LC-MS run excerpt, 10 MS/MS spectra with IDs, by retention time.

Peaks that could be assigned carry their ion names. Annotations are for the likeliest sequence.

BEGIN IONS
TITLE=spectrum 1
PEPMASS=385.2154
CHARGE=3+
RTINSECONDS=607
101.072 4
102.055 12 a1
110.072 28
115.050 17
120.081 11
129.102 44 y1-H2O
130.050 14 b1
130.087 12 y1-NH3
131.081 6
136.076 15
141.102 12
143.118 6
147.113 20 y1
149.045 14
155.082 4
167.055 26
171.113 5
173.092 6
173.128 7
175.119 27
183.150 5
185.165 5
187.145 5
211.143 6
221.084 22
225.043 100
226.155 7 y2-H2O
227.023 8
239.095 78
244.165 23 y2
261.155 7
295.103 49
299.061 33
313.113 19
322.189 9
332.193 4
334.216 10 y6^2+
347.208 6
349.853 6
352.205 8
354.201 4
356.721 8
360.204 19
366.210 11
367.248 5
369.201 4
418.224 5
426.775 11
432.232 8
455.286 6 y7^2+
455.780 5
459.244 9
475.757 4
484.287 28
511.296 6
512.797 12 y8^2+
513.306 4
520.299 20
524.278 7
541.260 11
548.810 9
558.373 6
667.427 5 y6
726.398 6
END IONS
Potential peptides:
1. (ac)-SDK(gg)GRPLPK: good
PTMs: acetylation on the N-terminus and a diglycine remnant of ubiquitin on K3
Calculated mass: 1152.6251 Da
Matched intensity: 18%
Protein match: Protein NOI4 (NOI4, O22633)
Location: 2-10

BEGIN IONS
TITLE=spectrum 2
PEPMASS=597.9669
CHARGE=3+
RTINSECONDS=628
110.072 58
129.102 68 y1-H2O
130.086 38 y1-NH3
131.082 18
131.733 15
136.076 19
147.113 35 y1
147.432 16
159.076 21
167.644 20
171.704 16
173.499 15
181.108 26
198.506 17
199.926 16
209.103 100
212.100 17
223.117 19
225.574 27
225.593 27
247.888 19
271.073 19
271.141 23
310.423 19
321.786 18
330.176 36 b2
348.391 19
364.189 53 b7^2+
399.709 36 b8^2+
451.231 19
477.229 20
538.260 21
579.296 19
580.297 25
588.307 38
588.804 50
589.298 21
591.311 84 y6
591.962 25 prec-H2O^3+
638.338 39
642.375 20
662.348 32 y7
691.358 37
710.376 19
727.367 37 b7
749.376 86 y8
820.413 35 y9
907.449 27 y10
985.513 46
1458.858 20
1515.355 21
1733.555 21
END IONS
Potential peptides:
1. SK(gg)PASAAASSASAGTSQAK: firm
PTMs: a diglycine remnant of ubiquitin on K2
Calculated mass: 1790.8759 Da
Matched intensity: 37%

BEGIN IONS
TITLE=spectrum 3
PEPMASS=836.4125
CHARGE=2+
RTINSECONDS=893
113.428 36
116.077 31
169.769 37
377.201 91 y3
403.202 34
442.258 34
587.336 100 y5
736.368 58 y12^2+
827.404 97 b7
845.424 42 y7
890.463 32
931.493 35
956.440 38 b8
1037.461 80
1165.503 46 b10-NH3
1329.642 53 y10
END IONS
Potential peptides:
1. EAAANK(gg)QEEPITEK: good
PTMs: a diglycine remnant of ubiquitin on K6
Calculated mass: 1670.8111 Da
Matched intensity: 62%

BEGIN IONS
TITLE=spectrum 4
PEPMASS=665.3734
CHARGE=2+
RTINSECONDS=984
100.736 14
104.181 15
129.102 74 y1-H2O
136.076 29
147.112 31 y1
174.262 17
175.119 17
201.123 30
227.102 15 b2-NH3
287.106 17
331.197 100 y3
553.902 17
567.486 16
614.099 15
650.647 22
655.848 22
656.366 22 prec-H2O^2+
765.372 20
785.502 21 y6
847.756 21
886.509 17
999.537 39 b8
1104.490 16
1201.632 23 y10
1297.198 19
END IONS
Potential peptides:
1. KDEATLK(gg)VPSK: good
PTMs: a diglycine remnant of ubiquitin on K7
Calculated mass: 1328.7300 Da
Matched intensity: 50%
Protein match: 26S proteasome non-ATPase regulatory subunit 2 homolog A (RPN1A, Q9SIV2)
Location: 16-26

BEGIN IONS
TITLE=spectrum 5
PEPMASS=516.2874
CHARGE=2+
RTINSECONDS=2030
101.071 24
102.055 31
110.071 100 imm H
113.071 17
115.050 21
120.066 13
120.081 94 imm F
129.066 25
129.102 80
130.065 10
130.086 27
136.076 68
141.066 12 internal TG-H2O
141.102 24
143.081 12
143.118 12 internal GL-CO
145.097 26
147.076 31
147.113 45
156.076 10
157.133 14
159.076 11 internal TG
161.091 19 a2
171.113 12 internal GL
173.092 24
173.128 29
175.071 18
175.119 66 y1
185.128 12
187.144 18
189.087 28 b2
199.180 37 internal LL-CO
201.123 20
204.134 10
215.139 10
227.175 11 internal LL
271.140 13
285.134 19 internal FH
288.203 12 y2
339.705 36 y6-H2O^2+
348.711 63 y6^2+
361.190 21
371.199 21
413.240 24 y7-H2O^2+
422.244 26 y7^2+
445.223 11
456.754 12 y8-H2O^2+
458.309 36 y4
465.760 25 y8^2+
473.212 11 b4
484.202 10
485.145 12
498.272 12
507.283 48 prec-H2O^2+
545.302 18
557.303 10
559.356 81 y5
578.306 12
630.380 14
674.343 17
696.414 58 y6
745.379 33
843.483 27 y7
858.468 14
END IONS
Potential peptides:
1. TSFHTGLLR: firm
PTMs: none
Calculated mass: 1030.5560 Da
Matched intensity: 51%

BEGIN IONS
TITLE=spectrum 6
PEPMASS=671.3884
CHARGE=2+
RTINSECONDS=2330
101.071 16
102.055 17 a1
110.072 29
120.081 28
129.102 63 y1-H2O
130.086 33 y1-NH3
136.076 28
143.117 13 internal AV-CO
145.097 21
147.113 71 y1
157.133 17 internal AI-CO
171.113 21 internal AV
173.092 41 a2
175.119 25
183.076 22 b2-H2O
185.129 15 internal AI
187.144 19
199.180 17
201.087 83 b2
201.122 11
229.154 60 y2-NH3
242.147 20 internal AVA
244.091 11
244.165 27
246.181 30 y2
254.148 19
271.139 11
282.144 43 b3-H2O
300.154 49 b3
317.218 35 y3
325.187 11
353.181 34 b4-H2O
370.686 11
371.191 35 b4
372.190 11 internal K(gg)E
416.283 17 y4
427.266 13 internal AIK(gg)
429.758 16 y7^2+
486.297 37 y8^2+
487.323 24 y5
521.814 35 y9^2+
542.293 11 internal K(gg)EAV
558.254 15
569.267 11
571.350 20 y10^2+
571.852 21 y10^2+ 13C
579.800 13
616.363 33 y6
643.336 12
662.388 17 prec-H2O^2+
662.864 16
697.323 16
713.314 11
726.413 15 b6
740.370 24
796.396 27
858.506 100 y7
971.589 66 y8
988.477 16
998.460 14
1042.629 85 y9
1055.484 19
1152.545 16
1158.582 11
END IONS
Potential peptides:
1. EAVAIK(gg)EAVAVK: firm
PTMs: a diglycine remnant of ubiquitin on K6
Calculated mass: 1340.7664 Da
Matched intensity: 71%

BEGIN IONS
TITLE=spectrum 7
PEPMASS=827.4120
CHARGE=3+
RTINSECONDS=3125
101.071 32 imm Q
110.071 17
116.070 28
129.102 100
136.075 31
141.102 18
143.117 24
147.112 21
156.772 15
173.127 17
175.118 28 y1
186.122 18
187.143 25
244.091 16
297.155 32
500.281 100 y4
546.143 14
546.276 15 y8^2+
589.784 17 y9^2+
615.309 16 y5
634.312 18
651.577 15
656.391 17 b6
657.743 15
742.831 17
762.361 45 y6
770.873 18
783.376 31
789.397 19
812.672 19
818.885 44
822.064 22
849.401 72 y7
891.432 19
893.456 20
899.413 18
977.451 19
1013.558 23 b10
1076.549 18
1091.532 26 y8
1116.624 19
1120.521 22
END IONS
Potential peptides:
1. KITAELQAASSSDSK(gg)SFDPVER: good
PTMs: a diglycine remnant of ubiquitin on K15
Calculated mass: 2479.2191 Da
Matched intensity: 35%

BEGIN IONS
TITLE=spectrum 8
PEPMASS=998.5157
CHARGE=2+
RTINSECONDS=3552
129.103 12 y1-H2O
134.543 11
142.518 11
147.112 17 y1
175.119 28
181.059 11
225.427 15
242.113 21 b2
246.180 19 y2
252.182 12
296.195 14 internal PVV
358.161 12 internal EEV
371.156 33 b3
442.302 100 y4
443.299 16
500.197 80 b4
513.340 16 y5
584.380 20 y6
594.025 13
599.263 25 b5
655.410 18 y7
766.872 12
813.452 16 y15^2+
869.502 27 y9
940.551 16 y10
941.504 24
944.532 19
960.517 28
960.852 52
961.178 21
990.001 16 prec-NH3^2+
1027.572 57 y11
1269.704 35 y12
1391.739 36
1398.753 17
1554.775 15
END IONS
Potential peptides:
1. (ac)-AQEEVQK(gg)SADVAAAPVVK: good
PTMs: acetylation on the N-terminus and a diglycine remnant of ubiquitin on K7
Calculated mass: 1995.0273 Da
Matched intensity: 62%

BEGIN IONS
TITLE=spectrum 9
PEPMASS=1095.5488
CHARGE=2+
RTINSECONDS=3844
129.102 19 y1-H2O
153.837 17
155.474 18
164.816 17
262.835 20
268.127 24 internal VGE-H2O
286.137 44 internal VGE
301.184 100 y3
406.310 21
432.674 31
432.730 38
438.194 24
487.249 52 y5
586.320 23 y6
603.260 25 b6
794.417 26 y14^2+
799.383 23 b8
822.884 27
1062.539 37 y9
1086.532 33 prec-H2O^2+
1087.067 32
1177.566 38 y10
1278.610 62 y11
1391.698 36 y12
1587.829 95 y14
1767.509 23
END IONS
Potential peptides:
1. IGSTDEPVITDSFK(gg)VGEPGK: good
PTMs: a diglycine remnant of ubiquitin on K14
Calculated mass: 2189.0852 Da
Matched intensity: 70%

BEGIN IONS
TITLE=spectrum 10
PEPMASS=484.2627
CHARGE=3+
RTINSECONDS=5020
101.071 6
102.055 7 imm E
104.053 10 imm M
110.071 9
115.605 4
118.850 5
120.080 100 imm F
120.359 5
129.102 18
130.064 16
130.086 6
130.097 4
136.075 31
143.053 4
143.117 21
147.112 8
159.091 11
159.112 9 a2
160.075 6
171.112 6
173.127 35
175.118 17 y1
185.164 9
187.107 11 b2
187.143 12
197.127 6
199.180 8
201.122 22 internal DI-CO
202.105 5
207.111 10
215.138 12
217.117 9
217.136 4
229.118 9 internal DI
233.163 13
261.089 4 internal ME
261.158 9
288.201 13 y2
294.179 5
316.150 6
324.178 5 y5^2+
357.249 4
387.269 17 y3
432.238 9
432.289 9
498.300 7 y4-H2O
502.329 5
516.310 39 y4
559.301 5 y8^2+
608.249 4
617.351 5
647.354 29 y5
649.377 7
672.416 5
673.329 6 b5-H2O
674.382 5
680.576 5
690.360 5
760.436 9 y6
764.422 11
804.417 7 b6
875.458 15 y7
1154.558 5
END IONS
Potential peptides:
1. VSFK(gg)DIMEVLR: firm
PTMs: a diglycine remnant of ubiquitin on K4
Calculated mass: 1449.7650 Da
Matched intensity: 47%

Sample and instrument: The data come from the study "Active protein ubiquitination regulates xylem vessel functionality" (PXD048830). The sample originates from Arabidopsis thaliana. Experimental condition: material: seedling; treatment: dexamethasone (DEX); dose: 10 uM; time: 6 h; medium: Murashige and Skoog medium; extract: ubiquitin remnant (K-ε-GG) peptide immunoprecipitation. Protease for the digest: trypsin. The mass spectrometer used was Q Exactive Plus, with HCD as the fragmentation method.